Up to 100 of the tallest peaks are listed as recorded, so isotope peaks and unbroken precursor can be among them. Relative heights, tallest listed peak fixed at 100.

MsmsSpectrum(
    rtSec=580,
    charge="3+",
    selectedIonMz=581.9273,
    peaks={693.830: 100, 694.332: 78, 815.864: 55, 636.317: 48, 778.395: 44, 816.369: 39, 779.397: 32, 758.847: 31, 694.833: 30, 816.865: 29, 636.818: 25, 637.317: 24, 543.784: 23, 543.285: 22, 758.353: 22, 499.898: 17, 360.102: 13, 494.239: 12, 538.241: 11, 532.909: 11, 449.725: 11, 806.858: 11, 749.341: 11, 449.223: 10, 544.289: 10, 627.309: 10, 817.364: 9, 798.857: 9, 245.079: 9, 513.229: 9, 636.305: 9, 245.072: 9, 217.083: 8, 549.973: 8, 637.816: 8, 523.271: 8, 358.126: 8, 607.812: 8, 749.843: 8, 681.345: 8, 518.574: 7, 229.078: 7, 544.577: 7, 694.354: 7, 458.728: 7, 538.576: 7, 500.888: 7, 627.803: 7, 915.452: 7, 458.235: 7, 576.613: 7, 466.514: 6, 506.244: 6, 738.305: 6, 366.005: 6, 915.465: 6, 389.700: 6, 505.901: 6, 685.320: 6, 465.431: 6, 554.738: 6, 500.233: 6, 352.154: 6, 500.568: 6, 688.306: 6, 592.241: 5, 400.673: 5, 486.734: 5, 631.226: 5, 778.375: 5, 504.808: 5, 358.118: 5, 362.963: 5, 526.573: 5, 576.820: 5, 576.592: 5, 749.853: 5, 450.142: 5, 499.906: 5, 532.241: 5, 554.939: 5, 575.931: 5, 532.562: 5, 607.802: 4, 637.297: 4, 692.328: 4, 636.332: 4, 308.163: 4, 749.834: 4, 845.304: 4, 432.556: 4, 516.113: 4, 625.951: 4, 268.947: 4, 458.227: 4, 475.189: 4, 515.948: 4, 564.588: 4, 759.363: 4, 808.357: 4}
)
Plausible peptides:
1. [+42.0106]-ADEDGEGIHPSAPHRN (99%)
Modified residues: acetylation on the N-terminus
Elemental formula: C71H106N24O28
Mass error: -0.4 ppm
Backbone bonds with an ion: 10 of 15
Species: Mus musculus
Matched peaks: 523.271 y4, 681.345 y6, 778.395 y7, 389.700 y7^2, 915.452 y8, 458.235 y8^2, 543.285 y10^2, 607.802 y11^2, 636.317 y12^2, 693.830 y13^2, 758.353 y14^2, 505.901 y14^3, 815.864 y15^2, 229.078 b2, 358.126 b3, 506.244 y4-NH3, 449.223 y8-H2O^2, 449.725 y8-NH3^2, 627.309 y12-H2O^2, 685.320 y13-NH3^2, 749.341 y14-H2O^2, 749.853 y14-NH3^2, 806.858 y15-H2O^2, 575.931 p-H2O^3, 217.083 DE-CO internal, 245.079 DE internal, 360.102 DED internal, 543.784 y10^2 13C, 544.289 y10^2 13C2, 636.818 y12^2 13C, 637.317 y12^2 13C2, 637.816 y12^2 13C3, 694.332 y13^2 13C, 694.833 y13^2 13C2, 749.843 y14-H2O^2 13C, 779.397 y7 13C, 816.369 y15^2 13C, 816.865 y15^2 13C2, 817.364 y15^2 13C3

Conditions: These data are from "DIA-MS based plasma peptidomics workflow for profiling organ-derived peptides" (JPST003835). The sample comes from Mus musculus. Sample conditions: material: kidney; extract: endogenous peptide extract. There was no protease digestion in this experiment. Tandem mass spectra were obtained on timsTOF HT.